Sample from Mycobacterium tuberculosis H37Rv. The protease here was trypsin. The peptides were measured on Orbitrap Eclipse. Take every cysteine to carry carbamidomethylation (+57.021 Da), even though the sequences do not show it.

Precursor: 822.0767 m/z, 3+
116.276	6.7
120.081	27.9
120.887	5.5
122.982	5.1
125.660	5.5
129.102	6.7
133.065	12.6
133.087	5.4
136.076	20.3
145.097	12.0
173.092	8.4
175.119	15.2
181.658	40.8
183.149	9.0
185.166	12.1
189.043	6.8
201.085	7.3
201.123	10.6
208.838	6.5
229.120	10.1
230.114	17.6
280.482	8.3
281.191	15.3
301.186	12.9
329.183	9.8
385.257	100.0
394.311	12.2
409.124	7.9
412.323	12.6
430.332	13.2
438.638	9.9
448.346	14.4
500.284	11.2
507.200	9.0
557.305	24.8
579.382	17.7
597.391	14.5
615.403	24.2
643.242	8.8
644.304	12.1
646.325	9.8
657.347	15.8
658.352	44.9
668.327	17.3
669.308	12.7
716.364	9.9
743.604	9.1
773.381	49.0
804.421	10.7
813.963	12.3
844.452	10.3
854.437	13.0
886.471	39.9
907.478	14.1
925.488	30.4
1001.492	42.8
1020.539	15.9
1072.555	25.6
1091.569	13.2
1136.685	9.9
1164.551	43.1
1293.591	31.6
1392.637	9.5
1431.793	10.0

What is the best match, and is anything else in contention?
TAGVSPMPLAFVEYDLDTGDPLR
Probability correct: 99%

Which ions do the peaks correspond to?
385.257 is y3, 773.381 is y7, 658.352 is y6, 1164.551 is y10, 1001.492 is y9, 886.471 is y8, 1293.591 is y11, 925.488 is b10, 120.081 is Imm-F, 1072.555 is b11, 557.305 is y5, 136.076 is Imm-Y, 230.114 is b3, 657.347 is PMPLAF internal, 175.119 is y1, 907.478 is b10-H2O, 854.437 is b9, 301.186 is a4, 644.304 is b7, 145.097 is a2, 500.284 is y4, 201.123 is VE-CO internal, 229.120 is VE internal, 329.183 is b4, 173.092 is b2

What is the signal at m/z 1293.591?
mz=1293.591; ion=y11; description=the last 11 residues (EYDLDTGDPLR), charge 1+